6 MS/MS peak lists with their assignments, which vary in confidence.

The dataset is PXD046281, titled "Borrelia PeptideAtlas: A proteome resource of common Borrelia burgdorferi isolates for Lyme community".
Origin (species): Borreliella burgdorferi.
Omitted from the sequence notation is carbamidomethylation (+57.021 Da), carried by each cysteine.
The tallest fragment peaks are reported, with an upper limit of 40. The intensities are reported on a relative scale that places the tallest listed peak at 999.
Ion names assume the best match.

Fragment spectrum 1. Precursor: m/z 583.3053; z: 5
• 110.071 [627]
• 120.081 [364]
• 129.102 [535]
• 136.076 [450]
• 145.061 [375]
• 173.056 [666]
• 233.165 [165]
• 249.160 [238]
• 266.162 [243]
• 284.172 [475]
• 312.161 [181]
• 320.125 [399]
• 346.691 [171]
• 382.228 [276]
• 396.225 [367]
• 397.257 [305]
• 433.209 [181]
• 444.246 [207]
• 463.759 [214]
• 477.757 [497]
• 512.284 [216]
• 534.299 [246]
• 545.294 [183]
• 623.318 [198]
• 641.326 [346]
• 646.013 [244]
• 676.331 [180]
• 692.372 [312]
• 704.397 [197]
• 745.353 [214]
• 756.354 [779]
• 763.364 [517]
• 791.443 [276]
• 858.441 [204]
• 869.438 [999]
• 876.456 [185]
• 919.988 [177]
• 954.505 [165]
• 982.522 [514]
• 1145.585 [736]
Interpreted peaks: none
Top candidate: unidentified
Precursor neutral mass: 2911.490 Da

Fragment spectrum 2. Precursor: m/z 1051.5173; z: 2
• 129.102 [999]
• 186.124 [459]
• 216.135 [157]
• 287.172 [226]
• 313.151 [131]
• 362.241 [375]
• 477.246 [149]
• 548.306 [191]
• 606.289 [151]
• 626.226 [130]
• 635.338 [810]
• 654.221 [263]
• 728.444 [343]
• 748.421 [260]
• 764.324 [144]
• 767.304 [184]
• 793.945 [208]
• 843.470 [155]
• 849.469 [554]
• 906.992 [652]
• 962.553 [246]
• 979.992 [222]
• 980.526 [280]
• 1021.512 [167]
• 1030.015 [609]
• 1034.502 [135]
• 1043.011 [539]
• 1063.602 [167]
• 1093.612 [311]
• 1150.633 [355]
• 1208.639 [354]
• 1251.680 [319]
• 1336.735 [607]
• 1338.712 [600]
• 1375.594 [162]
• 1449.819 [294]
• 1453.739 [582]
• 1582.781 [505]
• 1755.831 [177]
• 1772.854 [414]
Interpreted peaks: [(728.444, "y7"), (843.470, "y8"), (980.526, "y9"), (1093.612, "y10"), (1208.639, "y11"), (1336.735, "y12"), (1449.819, "y13"), (793.945, "y14++"), (906.992, "y16++"), (1043.011, "prec-NH3++"), (477.246, "internal PEHI")]
Top candidate: CEPEHIKDLHDAGVNVIR
Probability correct: 90%
Precursor neutral mass: 2101.020 Da
Order not fixed by the main ion series: C1-E2, P3-E4, A12-R18

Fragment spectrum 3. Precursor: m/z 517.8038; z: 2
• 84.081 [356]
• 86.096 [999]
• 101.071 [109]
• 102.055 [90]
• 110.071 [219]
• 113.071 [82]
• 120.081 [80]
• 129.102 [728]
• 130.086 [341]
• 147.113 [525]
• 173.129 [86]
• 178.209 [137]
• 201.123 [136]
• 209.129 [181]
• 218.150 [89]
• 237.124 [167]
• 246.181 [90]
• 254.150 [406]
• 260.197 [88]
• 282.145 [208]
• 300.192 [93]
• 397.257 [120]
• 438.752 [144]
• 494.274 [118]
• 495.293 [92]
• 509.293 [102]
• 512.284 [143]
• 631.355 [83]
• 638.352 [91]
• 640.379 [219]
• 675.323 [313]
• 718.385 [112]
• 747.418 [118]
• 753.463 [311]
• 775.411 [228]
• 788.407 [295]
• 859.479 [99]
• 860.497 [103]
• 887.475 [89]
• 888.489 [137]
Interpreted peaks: [(147.113, "y1"), (260.197, "y2"), (397.257, "y3"), (512.284, "y4"), (640.379, "y5"), (753.463, "y6"), (282.145, "b3"), (638.352, "b6"), (775.411, "b7"), (888.489, "b8"), (129.102, "y1-H2O"), (130.086, "y1-NH3"), (494.274, "y4-H2O"), (254.150, "a3"), (747.418, "a7"), (860.497, "a8"), (509.293, "prec-NH3++"), (84.081, "imm(K-NH3)"), (86.096, "imm(L/I)"), (102.055, "imm(E)"), (110.071, "imm(H)")]
Top candidate: (-18.01)-EIGIKN(+0.98)HIK
Probability correct: 99%
Precursor neutral mass: 1033.593 Da
Order not fixed by the main ion series: E1-G3

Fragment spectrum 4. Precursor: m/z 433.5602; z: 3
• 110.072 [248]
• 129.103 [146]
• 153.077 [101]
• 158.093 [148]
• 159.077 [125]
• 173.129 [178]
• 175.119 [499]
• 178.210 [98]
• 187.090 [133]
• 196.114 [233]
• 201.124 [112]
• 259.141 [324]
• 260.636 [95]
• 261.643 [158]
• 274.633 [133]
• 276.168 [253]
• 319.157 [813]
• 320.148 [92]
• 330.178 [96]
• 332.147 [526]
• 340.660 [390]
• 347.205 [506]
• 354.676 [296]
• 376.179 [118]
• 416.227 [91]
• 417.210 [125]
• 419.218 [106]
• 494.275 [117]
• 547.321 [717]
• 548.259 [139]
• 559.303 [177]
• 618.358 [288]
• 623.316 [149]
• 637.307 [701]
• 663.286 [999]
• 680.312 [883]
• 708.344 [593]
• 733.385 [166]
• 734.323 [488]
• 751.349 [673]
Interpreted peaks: [(175.119, "y1"), (276.168, "y2"), (347.205, "y3"), (547.321, "y5"), (618.358, "y6"), (733.385, "y7"), (559.303, "y10++"), (158.093, "y1-NH3"), (259.141, "y2-NH3"), (330.178, "y3-NH3"), (416.227, "y4-H2O"), (417.210, "y4-NH3"), (110.072, "imm(H)")]
Top candidate: (+42.01)-HRVEDALSATR isolated at M+2
Probability correct: 90%
Precursor neutral mass: 1297.659 Da (M+2 peak)
Order not fixed by the main ion series: R2-E4, L7-S8

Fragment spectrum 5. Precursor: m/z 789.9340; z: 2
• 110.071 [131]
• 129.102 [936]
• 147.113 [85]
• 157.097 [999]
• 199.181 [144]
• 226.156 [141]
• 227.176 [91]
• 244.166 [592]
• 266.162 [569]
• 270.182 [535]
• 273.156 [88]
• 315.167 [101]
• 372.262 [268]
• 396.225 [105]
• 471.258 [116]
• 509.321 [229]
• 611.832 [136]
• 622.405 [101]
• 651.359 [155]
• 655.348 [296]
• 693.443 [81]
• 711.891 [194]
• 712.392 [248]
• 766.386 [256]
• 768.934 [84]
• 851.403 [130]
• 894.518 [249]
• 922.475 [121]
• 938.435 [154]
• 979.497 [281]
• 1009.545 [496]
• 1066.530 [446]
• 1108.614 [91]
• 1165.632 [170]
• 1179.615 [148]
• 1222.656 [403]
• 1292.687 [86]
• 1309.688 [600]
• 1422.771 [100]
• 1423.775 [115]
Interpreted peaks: [(147.113, "y1"), (244.166, "y2"), (372.262, "y3"), (509.321, "y4"), (622.405, "y5"), (693.443, "y6"), (894.518, "y8"), (1009.545, "y9"), (1108.614, "y10"), (1165.632, "y11"), (1222.656, "y12"), (611.832, "y12++"), (1309.688, "y13"), (655.348, "y13++"), (1422.771, "y14"), (711.891, "y14++"), (129.102, "y1-H2O"), (226.156, "y2-H2O"), (157.097, "internal GV"), (266.162, "internal HK"), (315.167, "internal LSGG"), (110.071, "imm(H)"), (712.392, "y14++ isotope"), (1423.775, "y14 isotope")]
Top candidate: (+42.01)-ILSGGVDSNALHKPK isolated at M+1
Probability correct: 99%
Precursor neutral mass: 1577.853 Da (M+1 peak)
Order not fixed by the main ion series: S8-N9

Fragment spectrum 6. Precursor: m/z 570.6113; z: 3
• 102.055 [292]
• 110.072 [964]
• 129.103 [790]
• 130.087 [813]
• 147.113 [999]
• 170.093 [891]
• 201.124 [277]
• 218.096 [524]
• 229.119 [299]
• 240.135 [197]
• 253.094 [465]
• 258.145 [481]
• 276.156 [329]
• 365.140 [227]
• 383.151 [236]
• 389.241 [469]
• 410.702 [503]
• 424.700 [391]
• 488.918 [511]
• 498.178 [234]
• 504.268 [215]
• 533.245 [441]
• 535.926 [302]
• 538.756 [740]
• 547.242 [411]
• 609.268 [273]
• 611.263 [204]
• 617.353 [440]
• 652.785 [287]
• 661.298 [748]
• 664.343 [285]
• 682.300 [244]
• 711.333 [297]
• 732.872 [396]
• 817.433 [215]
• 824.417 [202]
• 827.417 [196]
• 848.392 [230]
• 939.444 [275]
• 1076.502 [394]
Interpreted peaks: none
Top candidate: unidentified
Precursor neutral mass: 1708.812 Da